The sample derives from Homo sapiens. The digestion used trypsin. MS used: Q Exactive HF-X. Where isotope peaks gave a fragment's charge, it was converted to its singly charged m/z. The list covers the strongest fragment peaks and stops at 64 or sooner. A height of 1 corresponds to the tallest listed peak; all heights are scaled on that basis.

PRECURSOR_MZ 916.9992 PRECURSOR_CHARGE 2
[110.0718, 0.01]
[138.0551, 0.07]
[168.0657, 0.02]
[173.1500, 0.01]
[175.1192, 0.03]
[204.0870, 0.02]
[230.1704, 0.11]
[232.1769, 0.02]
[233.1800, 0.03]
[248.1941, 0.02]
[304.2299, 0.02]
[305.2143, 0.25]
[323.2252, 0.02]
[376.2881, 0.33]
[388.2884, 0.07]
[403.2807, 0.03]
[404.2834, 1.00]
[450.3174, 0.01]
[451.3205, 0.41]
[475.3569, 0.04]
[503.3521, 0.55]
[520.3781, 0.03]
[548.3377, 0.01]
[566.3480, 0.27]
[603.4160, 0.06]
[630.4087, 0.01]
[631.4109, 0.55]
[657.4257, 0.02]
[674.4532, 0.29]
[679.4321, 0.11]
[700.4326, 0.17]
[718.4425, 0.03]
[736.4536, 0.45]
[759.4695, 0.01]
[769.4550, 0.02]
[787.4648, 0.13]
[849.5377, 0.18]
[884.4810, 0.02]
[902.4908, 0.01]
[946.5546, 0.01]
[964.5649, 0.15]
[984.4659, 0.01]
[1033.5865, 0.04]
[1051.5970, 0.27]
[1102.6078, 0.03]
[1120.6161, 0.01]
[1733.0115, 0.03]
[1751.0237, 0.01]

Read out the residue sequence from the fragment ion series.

Precursor m/z = 916.9992, charge = 2+, neutral mass = 1831.984 Da.

Stepping through the y ions from the C-terminus, beginning from water plus a proton (19.018):
y1 451.3205: +432.3027 = K(+304.21)
y2 566.3480: +115.0275 = D
y3 679.4321: +113.0841 = L/I
y4 736.4536: +57.0215 = G
y5 849.5377: +113.0841 = L/I
y6 964.5649: +115.0272 = D
y7 1051.5970: +87.0321 = S
From the last y ion to the intact peptide (MH+): 781.39 = a gap that this step does not resolve

b ladder, read from the N-terminal end, beginning with a proton (1.007):
b1 404.2834: +403.2761 = V with the terminal +304.21
b2 503.3521: +99.0687 = V
b3 631.4109: +128.0588 = Q
b(n) 984.4659: +353.0550 = a gap that this step does not resolve

The complement of y 1051.5970 lies 150.99 from b 631.4109: C(+47.98)

The assignment is [TMTpro]-VVQC[Trioxidation]SDLGLDK[TMTpro], and calculation gives its mass as 1831.985 Da. The ladders do not distinguish L from I.

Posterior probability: 90%
Matched peaks: 451.3205 [y1], 566.3480 [y2], 679.4321 [y3], 736.4536 [y4], 849.5377 [y5], 964.5649 [y6], 1051.5970 [y7], 404.2834 [b1], 503.3521 [b2], 631.4109 [b3], 984.4659 [b6], 548.3377 [y2-H2O], 718.4425 [y4-H2O], 946.5546 [y6-H2O], 1033.5865 [y7-H2O], 376.2881 [a1], 475.3569 [a2], 603.4160 [a3], 305.2143 [cleaved tag]